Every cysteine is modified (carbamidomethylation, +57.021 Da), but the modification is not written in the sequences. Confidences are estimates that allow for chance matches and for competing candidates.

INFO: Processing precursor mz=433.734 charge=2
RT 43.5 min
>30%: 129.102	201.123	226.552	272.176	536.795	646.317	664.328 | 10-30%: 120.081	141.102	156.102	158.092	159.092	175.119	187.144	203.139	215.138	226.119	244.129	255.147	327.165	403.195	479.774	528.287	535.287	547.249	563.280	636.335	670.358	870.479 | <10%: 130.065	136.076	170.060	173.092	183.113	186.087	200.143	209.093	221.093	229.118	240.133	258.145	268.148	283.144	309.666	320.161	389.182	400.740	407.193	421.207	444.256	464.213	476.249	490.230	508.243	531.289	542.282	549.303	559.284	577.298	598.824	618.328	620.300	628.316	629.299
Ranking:
  DKYGVTIA	0.95
Modified residues: none | Theoretical neutral mass: 865.4545 Da | Share of listed intensity explained: 21% | Backbone bonds with an ion: 5 of 7 | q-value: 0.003
Marked peaks:
136.076,Imm-Y
203.139,y2
226.119,b2-H2O
244.129,b2
389.182,b3-H2O
407.193,b3
464.213,b4
535.287,a5
563.280,b5
636.335,a6
646.317,b6-H2O
664.328,b6

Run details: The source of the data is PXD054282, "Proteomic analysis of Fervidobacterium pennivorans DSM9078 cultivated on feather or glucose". The sample was prepared from Fervidobacterium pennivorans DSM 9078. The sample: strain: DSM 9078; genome: CP003260. Enzymatic digestion was performed using trypsin. The instrument in this experiment was Orbitrap Exploris 480.